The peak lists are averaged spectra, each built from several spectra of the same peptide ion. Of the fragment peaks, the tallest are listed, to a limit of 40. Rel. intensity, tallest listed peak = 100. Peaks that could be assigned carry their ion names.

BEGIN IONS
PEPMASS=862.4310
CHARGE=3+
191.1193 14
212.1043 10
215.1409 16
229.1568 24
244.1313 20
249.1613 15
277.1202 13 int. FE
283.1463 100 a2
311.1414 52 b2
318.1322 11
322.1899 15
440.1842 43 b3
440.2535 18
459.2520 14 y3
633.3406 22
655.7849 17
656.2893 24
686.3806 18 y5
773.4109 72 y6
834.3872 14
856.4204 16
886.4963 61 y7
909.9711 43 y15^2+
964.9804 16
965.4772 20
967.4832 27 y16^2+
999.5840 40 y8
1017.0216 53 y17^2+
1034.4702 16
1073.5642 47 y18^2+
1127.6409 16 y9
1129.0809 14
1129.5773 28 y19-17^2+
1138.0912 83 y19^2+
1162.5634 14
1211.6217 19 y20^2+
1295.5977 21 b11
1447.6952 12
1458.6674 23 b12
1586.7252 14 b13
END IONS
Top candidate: YFEIVDERGDAYQLLSNLFHR [99%]
Modified residues: none
Bonds covered: 13 of 20

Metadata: Sample source (organism): Escherichia coli. The peptide ions were fragmented by HCD.